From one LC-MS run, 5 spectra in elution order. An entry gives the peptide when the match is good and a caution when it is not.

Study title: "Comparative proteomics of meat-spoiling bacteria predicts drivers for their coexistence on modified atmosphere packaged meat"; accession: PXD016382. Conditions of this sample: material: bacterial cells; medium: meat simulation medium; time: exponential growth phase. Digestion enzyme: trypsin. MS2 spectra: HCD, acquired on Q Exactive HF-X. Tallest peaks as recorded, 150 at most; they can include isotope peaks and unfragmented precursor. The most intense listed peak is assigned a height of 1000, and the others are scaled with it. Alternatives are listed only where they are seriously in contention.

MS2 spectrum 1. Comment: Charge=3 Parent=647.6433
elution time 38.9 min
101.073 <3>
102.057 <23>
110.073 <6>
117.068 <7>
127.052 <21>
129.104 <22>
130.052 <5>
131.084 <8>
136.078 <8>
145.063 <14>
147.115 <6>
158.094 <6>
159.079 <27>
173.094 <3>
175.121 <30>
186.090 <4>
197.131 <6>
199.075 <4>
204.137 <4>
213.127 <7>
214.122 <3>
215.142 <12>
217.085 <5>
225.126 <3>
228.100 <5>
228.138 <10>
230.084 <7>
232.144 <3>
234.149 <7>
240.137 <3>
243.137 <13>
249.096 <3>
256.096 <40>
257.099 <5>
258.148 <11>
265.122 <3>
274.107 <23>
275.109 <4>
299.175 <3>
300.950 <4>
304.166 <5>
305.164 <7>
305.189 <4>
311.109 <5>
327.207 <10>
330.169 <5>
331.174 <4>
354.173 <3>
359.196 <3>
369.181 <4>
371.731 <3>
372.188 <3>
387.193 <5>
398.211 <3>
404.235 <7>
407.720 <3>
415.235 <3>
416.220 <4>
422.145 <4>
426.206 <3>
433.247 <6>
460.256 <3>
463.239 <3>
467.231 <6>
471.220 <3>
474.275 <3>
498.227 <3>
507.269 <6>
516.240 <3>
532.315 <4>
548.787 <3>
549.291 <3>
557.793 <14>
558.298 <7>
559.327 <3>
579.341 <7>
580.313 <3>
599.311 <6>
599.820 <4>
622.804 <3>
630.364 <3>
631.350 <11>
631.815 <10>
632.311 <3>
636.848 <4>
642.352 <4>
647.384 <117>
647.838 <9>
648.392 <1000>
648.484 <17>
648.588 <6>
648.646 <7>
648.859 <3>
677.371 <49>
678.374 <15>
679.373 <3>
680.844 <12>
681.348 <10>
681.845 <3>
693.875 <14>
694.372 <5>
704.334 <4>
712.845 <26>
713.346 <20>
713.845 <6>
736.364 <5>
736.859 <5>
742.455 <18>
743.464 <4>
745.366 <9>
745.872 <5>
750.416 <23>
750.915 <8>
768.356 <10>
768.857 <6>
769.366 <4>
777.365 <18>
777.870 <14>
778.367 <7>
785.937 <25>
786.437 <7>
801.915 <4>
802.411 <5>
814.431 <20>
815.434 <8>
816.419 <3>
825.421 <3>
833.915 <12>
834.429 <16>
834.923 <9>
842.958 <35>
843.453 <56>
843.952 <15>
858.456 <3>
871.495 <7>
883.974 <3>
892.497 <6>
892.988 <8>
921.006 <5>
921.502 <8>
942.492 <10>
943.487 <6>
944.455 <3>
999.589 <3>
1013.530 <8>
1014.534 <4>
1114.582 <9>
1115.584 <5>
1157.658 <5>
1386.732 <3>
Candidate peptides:
- GSELEYM(ox)TAQHPLYER with an M+1 precursor | very high
Matched peaks:
175.12: y1
304.17: y2
467.23: y3
580.31: y4
677.37: y5
814.43: y6
407.72: y6^2+
942.49: y7
1013.53: y8
507.27: y8^2+
1114.58: y9
557.79: y9^2+
712.85: y11^2+
777.37: y12^2+
833.92: y13^2+
145.06: b2
274.11: b3
387.19: b4
516.24: b5
158.09: y1-17
463.24: y7-17^2+
548.79: y9-18^2+
622.80: y10-17^2+
680.84: y11-64^2+
704.33: y11-17^2+
745.37: y12-64^2+
768.36: y12-18^2+
801.92: y13-64^2+
127.05: b2-18
256.10: b3-18
369.18: b4-18
498.23: b5-18
117.07: a2
359.20: a4
330.17: internal SEL
101.07: immonium Q
102.06: immonium E
110.07: immonium H
136.08: immonium Y
257.10: b3-18 iso1
275.11: b3 iso1
549.29: y9-18^2+ iso1
558.30: y9^2+ iso1
678.37: y5 iso1
679.37: y5 iso2
681.35: y11-64^2+ iso1
681.85: y11-64^2+ iso2
713.35: y11^2+ iso1
713.85: y11^2+ iso2
745.87: y12-64^2+ iso1
768.86: y12-18^2+ iso1
777.87: y12^2+ iso1
778.37: y12^2+ iso2
802.41: y13-64^2+ iso1
815.43: y6 iso1
943.49: y7 iso1
1014.53: y8 iso1
1115.58: y9 iso1

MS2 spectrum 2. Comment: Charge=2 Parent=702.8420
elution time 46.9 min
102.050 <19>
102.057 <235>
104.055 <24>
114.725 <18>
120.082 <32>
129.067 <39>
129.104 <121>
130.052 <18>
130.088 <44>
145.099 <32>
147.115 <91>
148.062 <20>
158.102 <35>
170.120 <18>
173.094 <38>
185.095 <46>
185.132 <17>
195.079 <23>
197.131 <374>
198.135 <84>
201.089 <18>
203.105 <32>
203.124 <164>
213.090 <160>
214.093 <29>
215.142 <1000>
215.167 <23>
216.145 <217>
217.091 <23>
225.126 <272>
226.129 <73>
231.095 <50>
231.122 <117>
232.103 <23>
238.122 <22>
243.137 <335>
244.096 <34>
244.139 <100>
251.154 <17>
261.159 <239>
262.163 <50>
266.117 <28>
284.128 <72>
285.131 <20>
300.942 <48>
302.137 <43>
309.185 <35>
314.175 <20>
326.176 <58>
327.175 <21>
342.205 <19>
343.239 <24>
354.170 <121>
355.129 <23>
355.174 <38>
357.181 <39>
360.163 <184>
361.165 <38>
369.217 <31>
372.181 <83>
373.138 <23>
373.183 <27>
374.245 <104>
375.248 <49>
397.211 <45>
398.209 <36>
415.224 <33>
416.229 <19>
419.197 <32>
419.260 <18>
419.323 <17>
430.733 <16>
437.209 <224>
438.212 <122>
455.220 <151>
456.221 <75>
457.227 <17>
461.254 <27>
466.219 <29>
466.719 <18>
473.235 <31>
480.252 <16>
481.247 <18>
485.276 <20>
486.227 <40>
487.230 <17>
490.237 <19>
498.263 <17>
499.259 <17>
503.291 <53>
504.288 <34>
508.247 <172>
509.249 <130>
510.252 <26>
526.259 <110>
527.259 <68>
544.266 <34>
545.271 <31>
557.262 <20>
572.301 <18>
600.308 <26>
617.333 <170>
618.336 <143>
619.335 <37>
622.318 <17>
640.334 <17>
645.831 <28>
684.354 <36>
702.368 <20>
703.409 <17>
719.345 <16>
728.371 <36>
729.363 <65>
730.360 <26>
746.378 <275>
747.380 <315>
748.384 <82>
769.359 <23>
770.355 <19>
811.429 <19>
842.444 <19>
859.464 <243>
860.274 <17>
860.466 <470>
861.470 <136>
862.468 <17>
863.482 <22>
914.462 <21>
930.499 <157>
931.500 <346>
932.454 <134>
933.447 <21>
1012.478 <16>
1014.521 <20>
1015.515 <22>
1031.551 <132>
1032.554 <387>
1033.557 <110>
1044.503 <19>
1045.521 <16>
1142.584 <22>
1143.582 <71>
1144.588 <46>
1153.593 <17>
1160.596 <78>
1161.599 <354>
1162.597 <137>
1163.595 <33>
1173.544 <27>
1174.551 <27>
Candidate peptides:
- MVEIPDEEWQK with an M+1 precursor | very low
Matched peaks:
147.12: y1
461.25: y3
719.35: y5
466.22: y7^2+
1044.50: y8
1173.54: y9
231.12: b2
360.16: b3
473.24: b4
129.10: y1-18
130.09: y1-17
203.12: a2
102.06: immonium E
104.06: immonium M
361.17: b3 iso1
466.72: y7^2+ iso1
1174.55: y9 iso1

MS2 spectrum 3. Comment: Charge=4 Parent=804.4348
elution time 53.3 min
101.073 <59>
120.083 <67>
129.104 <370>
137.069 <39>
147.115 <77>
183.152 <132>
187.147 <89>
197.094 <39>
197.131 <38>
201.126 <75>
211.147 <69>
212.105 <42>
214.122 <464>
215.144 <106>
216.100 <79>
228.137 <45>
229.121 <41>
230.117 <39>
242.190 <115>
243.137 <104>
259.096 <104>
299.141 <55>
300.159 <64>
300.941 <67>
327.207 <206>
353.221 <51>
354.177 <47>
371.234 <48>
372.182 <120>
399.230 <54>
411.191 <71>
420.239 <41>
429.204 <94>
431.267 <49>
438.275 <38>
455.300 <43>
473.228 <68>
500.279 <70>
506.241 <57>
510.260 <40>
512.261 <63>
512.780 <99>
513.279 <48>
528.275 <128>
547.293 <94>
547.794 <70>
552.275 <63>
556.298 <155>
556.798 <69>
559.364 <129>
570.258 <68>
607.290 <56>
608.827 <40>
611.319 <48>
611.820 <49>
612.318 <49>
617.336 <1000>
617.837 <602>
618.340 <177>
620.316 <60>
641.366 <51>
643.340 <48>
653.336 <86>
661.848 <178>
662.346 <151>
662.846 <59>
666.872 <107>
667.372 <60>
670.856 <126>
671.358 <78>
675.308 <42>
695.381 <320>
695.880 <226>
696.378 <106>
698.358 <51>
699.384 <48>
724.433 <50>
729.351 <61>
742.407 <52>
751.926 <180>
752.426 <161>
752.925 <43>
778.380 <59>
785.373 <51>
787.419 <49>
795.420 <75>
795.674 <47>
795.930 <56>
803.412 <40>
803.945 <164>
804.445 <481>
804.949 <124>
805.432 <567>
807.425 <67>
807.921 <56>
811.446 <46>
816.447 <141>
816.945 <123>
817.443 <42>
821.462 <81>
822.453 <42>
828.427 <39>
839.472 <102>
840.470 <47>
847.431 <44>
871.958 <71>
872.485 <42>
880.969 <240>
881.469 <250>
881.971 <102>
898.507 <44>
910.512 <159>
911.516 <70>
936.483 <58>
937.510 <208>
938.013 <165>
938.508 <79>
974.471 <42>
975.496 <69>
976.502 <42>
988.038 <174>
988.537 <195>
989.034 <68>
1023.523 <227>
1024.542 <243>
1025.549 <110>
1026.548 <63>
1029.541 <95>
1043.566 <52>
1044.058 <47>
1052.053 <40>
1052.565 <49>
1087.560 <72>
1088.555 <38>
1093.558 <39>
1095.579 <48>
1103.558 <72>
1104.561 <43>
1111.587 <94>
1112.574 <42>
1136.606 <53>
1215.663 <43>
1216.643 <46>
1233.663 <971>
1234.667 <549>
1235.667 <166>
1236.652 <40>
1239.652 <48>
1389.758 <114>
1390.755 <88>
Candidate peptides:
- VNIKPATDANSQTLEEIGVPISDFDKGNIK with an M+1 precursor | very high
Matched peaks:
147.12: y1
431.27: y4
559.36: y5
821.46: y7
936.48: y8
1023.52: y9
512.26: y9^2+
1136.61: y10
1233.66: y11
617.34: y11^2+
666.87: y12^2+
1389.76: y13
695.38: y13^2+
751.93: y14^2+
816.45: y15^2+
880.97: y16^2+
937.51: y17^2+
988.04: y18^2+
1052.05: y19^2+
1095.58: y20^2+
214.12: b2
327.21: b3
455.30: b4
839.47: b8
420.24: b8^2+
910.51: b9
1024.54: b10
512.78: b10^2+
1111.59: b11
556.30: b11^2+
1239.65: b12
670.86: b13^2+
129.10: y1-18
242.19: y2-18
1215.66: y11-18
1216.64: y11-17
608.83: y11-17^2+
871.96: y16-18^2+
197.09: b2-17
438.28: b4-17
822.45: b8-17
547.29: b11-18^2+
611.32: b12-18^2+
611.82: b12-17^2+
661.85: b13-18^2+
847.43: b16-18^2+
183.15: internal PI-28
197.13: internal VP
201.13: internal IS
211.15: internal PI
212.11: internal QT-18
216.10: internal SQ
228.14: internal NI
230.12: internal QT
243.14: internal LE
259.10: internal EE
300.16: internal EIG
372.18: internal LEE
399.23: internal EIGV
429.20: internal EEIG
473.23: internal TLEE
570.26: internal PATDAN
675.31: internal PISDFD
101.07: immonium Q
120.08: immonium F
513.28: b10^2+ iso1
547.79: b11-18^2+ iso1
556.80: b11^2+ iso1
612.32: b12-17^2+ iso1
617.84: y11^2+ iso1
618.34: y11^2+ iso2
662.35: b13-18^2+ iso1
662.85: b13-18^2+ iso2
667.37: y12^2+ iso1
671.36: b13^2+ iso1
695.88: y13^2+ iso1
696.38: y13^2+ iso2
752.43: y14^2+ iso1
752.93: y14^2+ iso2
816.95: y15^2+ iso1
817.44: y15^2+ iso2
840.47: b8 iso1
881.47: y16^2+ iso1
881.97: y16^2+ iso2
911.52: b9 iso1
938.01: y17^2+ iso1
938.51: y17^2+ iso2
988.54: y18^2+ iso1
989.03: y18^2+ iso2
1025.55: b10 iso1
1026.55: b10 iso2
1234.67: y11 iso1
1235.67: y11 iso2
1390.76: y13 iso1

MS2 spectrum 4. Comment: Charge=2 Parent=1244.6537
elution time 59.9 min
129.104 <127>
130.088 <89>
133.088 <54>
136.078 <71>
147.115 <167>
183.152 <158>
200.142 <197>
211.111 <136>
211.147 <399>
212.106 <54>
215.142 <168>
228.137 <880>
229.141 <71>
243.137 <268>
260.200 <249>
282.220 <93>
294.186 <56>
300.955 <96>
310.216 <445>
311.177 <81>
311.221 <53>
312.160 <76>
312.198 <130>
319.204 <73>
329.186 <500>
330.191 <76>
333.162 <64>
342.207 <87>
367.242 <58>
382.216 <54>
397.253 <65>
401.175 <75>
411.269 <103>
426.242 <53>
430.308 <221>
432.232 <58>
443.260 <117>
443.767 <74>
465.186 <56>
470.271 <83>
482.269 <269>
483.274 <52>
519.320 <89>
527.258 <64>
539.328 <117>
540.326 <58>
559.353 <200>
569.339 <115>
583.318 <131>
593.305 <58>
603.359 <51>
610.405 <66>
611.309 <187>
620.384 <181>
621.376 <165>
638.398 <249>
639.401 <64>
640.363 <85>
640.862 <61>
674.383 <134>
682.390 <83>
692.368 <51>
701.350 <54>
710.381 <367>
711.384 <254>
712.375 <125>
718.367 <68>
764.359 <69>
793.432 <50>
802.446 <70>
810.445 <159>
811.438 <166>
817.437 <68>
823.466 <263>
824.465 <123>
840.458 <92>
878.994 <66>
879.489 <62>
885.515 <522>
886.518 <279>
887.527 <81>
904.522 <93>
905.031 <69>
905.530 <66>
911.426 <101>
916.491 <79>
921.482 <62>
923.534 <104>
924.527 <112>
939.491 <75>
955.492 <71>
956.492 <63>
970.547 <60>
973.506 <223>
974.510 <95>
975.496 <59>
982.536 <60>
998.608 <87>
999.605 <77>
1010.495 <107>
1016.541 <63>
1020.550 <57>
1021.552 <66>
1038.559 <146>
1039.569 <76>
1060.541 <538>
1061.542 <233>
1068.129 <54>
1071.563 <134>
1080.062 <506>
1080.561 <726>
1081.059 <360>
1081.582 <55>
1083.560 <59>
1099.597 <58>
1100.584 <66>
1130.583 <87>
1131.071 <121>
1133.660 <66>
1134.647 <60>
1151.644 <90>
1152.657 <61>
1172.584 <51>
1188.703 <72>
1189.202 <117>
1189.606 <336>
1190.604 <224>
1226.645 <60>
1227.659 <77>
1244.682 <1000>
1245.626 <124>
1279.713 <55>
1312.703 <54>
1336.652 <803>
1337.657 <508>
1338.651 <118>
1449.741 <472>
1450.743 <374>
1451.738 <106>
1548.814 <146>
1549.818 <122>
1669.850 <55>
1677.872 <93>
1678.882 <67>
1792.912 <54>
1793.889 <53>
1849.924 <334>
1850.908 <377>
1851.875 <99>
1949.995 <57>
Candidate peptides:
- NLTPLVGDEVIFESGNQDEGILK with an M+1 precursor | very high
Matched peaks:
147.12: y1
260.20: y2
430.31: y4
559.35: y5
674.38: y6
802.45: y7
916.49: y8
973.51: y9
1060.54: y10
1336.65: y12
1449.74: y13
1548.81: y14
1677.87: y15
1849.92: y17
1080.06: y20^2+
1130.58: y21^2+
228.14: b2
329.19: b3
426.24: b4
539.33: b5
638.40: b6
810.45: b8
939.49: b9
1038.56: b10
1151.64: b11
129.10: y1-18
130.09: y1-17
955.49: y9-18
211.11: b2-17
311.18: b3-18
312.16: b3-17
620.38: b6-18
621.38: b6-17
921.48: b9-18
1020.55: b10-18
200.14: a2
610.41: a6
183.15: internal PL-28
211.15: internal PL
215.14: internal LT
294.19: internal LTP-18
310.22: internal PLV
312.20: internal LTP
342.21: internal EVI
367.24: internal PLVG
401.18: internal VGDE
411.27: internal TPLV
482.27: internal PLVGD
611.31: internal PLVGDE
229.14: b2 iso1
311.22: internal PLV iso1
330.19: b3 iso1
483.27: internal PLVGD iso1
540.33: b5 iso1
639.40: b6 iso1
956.49: y9-18 iso1
974.51: y9 iso1
1021.55: b10-18 iso1
1039.57: b10 iso1
1061.54: y10 iso1
1080.56: y20^2+ iso1
1081.06: y20^2+ iso2
1152.66: b11 iso1
1337.66: y12 iso1
1338.65: y12 iso2
1450.74: y13 iso1
1451.74: y13 iso2
1549.82: y14 iso1
1678.88: y15 iso1

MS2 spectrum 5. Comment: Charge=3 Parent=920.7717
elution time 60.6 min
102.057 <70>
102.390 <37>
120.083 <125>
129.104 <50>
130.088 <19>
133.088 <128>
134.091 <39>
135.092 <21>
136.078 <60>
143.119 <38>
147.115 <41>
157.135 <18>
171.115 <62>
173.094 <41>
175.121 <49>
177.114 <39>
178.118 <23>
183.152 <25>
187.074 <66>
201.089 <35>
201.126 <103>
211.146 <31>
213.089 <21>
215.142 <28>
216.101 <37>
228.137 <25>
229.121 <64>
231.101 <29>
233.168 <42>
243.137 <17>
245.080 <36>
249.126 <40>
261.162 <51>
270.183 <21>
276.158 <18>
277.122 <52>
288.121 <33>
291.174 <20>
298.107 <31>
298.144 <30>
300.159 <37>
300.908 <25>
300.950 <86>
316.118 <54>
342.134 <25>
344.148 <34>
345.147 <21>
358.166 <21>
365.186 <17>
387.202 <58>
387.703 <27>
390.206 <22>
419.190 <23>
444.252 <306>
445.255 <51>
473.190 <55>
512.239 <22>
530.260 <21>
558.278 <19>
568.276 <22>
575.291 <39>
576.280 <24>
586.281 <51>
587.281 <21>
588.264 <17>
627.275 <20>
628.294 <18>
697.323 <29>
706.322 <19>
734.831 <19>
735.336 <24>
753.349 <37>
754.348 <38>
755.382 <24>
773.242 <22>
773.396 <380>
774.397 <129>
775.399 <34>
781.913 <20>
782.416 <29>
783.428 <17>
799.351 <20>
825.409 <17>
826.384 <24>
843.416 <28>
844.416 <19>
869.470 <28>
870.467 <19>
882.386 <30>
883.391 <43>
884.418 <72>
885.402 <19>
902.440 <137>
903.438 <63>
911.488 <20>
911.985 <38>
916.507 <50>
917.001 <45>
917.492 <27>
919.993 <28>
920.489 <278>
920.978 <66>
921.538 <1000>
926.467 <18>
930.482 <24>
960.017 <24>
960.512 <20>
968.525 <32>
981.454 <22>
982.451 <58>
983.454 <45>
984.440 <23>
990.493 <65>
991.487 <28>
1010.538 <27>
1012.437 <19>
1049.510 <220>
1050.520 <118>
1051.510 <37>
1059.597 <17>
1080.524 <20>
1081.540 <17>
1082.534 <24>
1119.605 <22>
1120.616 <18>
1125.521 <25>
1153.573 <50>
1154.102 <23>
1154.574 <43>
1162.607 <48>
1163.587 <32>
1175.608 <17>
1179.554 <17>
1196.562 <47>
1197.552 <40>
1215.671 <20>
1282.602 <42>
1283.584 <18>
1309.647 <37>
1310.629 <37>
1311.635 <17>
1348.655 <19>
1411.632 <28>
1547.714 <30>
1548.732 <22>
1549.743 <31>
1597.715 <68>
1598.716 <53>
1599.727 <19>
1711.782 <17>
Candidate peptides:
- DLDELKEFYEEGEIFEPTMPAEK with an M+1 precursor | very high
Matched peaks:
147.12: y1
276.16: y2
444.25: y4
575.29: y5
773.40: y7
387.20: y7^2+
902.44: y8
1049.51: y9
1162.61: y10
1348.66: y12
885.40: y15^2+
229.12: b2
344.15: b3
473.19: b4
586.28: b5
843.42: b7
990.49: b8
1153.57: b9
1282.60: b10
1411.63: b11
706.32: b11^2+
734.83: b12^2+
1597.72: b13
799.35: b13^2+
129.10: y1-18
130.09: y1-17
755.38: y7-18
884.42: y8-18
825.41: b7-18
826.38: b7-17
568.28: b9-18^2+
697.32: b11-18^2+
201.13: a2
173.09: internal AE-28
187.07: internal EG
201.09: internal AE
215.14: internal EL-28
233.17: internal IF-28
243.14: internal EL
245.08: internal DE
249.13: internal EF-28
261.16: internal IF
277.12: internal EF
298.11: internal EEG-18
298.14: internal PAE
300.16: internal GEI
316.12: internal EEG
358.17: internal LDE
390.21: internal EIF
102.06: immonium E
120.08: immonium F
136.08: immonium Y
387.70: y7^2+ iso1
445.26: y4 iso1
587.28: b5 iso1
735.34: b12^2+ iso1
774.40: y7 iso1
775.40: y7 iso2
844.42: b7 iso1
903.44: y8 iso1
1050.52: y9 iso1
1154.57: b9 iso1
1598.72: b13 iso1
1599.73: b13 iso2